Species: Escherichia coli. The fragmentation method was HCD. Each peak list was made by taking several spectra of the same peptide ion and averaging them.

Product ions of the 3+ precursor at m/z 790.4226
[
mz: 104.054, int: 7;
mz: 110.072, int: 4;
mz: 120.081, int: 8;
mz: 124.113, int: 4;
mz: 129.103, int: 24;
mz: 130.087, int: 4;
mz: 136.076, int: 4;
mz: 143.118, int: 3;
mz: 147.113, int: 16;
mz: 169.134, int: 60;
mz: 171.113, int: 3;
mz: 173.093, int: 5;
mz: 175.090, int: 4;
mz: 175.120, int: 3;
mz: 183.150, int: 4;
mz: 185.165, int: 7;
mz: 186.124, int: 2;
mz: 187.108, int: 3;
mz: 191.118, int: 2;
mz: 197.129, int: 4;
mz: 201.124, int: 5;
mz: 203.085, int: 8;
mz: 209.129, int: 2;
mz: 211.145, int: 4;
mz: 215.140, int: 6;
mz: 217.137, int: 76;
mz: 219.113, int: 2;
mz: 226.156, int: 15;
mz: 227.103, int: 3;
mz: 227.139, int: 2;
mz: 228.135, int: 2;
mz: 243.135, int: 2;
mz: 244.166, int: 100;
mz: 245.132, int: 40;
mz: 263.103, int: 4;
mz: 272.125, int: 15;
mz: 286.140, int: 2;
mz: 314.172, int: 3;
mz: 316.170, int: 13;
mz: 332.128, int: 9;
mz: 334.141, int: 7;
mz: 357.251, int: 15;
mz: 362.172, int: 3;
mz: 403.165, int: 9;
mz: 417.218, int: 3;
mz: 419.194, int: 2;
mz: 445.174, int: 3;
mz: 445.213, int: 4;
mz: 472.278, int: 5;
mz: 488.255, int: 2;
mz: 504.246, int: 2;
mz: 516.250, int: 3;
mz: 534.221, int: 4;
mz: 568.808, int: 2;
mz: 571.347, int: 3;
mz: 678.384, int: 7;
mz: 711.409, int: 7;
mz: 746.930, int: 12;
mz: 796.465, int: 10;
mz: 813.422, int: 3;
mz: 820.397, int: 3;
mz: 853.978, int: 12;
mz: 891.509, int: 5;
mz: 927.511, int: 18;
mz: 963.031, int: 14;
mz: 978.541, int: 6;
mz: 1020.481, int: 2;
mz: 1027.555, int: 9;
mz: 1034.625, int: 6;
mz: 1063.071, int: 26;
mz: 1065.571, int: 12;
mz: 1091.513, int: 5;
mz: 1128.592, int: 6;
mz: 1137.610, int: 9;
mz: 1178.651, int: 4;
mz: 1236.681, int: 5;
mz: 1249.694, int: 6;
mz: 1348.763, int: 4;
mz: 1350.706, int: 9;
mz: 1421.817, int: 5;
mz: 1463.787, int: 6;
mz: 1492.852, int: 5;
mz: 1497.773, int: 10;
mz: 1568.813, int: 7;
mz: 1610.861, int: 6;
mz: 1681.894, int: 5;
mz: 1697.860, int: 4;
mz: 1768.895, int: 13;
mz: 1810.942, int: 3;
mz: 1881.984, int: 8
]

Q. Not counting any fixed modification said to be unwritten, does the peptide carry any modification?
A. Modifications to report: none.

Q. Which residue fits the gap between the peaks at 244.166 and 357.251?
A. Gap of 113.085 observed, consistent with residue mass 113.084 for leucine or isoleucine (L/I).

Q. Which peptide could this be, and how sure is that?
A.
  IMAEAFDVASSGRPGPVLVDIPK (prob. 0.99)

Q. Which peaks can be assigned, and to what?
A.
imm M	104.05
imm F	120.08
y1-18	129.10
y1-17	130.09
int. VA-28	143.12
y1	147.11
int. PV-28	169.13
int. VA	171.11
int. MA-28	175.09
int. IP-28	183.15
int. AF-28	191.12
int. PV	197.13
int. MA	203.09
int. IP	211.15
a2	217.14
int. AF	219.11
y2-18	226.16
y2-17	227.14
y2	244.17
b2	245.13
int. FD	263.10
int. AEA	272.13
int. DVA	286.14
b3	316.17
int. MAE	332.13
int. AFD	334.14
y3	357.25
int. FDV	362.17
int. MAEA	403.17
a4	417.22
int. AEAF	419.19
b4	445.21
y4	472.28
a5	488.26
b5	516.25
y5	571.35
y14^2+	711.41
y15^2+	746.93
y16^2+	796.47
y17^2+	853.98
y18^2+	927.51
y19^2+	963.03
y20^2+	1027.56
y10	1034.63
y21^2+	1063.07
y22^2+	1128.59
y14	1421.82
y15	1492.85

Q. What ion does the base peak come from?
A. m/z 244.166: y2, the last 2 residues (PK), charge 1+.

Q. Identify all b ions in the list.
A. b2, b3, b4 and b5.

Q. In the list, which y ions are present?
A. y1, y2, y3, y4, y5, y10, y14, y15, y16, y17, y18, y19, y20, y21 and y22.